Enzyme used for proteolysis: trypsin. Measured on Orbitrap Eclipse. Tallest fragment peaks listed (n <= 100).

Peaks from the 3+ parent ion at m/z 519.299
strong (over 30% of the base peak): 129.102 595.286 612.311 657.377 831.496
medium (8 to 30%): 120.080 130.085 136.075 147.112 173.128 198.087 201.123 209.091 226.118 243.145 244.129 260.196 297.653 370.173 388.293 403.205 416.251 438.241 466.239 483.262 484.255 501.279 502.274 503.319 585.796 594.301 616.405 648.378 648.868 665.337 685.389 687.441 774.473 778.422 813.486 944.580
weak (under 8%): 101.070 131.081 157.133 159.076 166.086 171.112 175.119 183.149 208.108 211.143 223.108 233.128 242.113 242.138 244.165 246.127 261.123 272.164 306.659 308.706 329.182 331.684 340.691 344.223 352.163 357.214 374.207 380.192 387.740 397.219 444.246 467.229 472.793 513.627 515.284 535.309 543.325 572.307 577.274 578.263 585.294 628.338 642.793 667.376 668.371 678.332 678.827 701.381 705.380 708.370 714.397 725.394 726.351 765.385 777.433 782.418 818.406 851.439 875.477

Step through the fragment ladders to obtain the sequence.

The 3+ precursor at m/z 519.299 corresponds to a neutral mass of 1554.875 Da.

Reading the y ions from the C-terminus, with water plus a proton (19.018) as the start:
y1 147.112: +128.094 = K
y2 260.196: +113.084 = L/I
y3 388.293: +128.097 = K
y4 503.319: +115.026 = D
y5 616.405: +113.086 = L/I
y6 687.441: +71.036 = A
y7 774.473: +87.032 = S
y8 831.496: +57.023 = G
y9 944.580: +113.084 = L/I
What is left from the last y ion to MH+: 611.30 = a gap that this step does not resolve

b ladder (N-terminus first), start = proton (1.007):
b2 243.145: +242.138 = possibly E + L/I, or K + N
b4 397.219: +154.074 = possibly G + P
b5 484.255: +87.036 = S
b6 612.311: +128.056 = Q
b7 725.394: +113.083 = L/I
b8 782.418: +57.024 = G

These singly charged ions give only part of the sequence: [242.138][154.074]SQLGSALDKLK. I and L are not distinguished.

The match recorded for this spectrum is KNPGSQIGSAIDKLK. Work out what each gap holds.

- KN: calculated 242.138, observed 242.138
- PG: calculated 154.074, observed 154.074
Its calculated mass is 1554.873 Da, and the precursor gives 1554.875.

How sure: very high
Peaks accounted for:
mz,ion
101.070,immonium Q
129.102,y1-H2O
130.085,y1-NH3
131.081,int. SA-CO
147.112,y1
159.076,int. SA
171.112,int. IG
226.118,b2-NH3
242.113,int. PGS
243.145,b2
244.129,int. DK
260.196,y2
297.653,b6-H2O²⁺
306.659,b6²⁺
308.706,y5²⁺
329.182,int. SQI
344.223,y6²⁺
357.214,int. IDK
370.173,int. PGSQ
380.192,b4-NH3
387.740,y7²⁺
388.293,y3
397.219,b4
416.251,y8²⁺
466.239,b5-H2O
467.229,b5-NH3
472.793,y9²⁺
484.255,b5
503.319,y4
513.627,precursor-NH3³⁺
594.301,b6-H2O
595.286,b6-NH3
612.311,b6
616.405,y5
648.868,y13-NH3²⁺
657.377,y13²⁺
687.441,y6
708.370,b7-NH3
714.397,y14²⁺
725.394,b7
765.385,b8-NH3
774.473,y7
782.418,b8
813.486,y8-H2O
831.496,y8
851.439,b9-H2O
944.580,y9